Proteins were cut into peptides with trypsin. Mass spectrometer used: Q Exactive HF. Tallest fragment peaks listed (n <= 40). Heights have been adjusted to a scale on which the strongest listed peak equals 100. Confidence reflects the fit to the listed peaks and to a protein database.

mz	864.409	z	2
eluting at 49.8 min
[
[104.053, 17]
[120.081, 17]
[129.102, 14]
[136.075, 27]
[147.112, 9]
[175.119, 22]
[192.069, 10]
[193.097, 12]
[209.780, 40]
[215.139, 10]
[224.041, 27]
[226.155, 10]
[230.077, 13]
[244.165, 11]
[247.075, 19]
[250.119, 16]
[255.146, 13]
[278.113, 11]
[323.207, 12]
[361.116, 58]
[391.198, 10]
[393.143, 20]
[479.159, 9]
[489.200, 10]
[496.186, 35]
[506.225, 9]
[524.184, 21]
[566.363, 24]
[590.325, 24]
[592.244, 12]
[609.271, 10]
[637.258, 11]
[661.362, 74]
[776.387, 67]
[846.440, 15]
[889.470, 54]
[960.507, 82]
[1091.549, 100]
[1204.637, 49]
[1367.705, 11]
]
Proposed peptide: MDNYLMALDAGTGSIR, 0.99
Modified residues: none
Formula: C72H118N20O25S2
Share of listed intensity explained: 73%
Cleavages seen: 10 of 15
Order taken from the database: M1-D2, G11-I15
Assignments:
* 1091.549 = y11
* 960.507 = y10
* 661.362 = y7
* 776.387 = y8
* 361.116 = b3
* 889.470 = y9
* 1204.637 = y12
* 496.186 = a4
* 136.075 = imm. Y
* 590.325 = y6
* 175.119 = y1
* 524.184 = b4
* 247.075 = b2
* 104.053 = imm. M
* 250.119 = internal-NY-CO
* 230.077 = internal-DN
* 1367.705 = y13
* 278.113 = internal-NY
* 637.258 = b5
* 609.271 = a5
* 391.198 = internal-NYL
* 506.225 = internal-DNYL